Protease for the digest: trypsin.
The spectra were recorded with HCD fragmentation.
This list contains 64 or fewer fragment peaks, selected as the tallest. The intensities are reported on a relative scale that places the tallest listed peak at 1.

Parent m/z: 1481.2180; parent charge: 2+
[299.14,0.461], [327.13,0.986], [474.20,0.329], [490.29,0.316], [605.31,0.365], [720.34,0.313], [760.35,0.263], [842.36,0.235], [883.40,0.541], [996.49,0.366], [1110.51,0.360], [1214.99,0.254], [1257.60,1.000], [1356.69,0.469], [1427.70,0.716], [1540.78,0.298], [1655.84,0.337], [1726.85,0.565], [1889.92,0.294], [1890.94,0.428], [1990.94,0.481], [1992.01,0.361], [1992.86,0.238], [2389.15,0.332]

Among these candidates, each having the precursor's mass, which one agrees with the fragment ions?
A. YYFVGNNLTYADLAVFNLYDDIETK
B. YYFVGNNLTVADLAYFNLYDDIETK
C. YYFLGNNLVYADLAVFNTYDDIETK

The answer is A. Matches among the b and y ions: 17 for A, 12 for B and 6 for C.

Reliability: 0.99
Annotation: a2 299.14; b2 327.13; b3 474.20; y4 490.29; y5 605.31; y6 720.34; y7 883.40; y8 996.49; y9 1110.51; y10 1257.60; y11 1356.69; y12 1427.70; y13 1540.78; y14 1655.84; y15 1726.85; y16 1889.92; y17 1990.94; y21 2389.15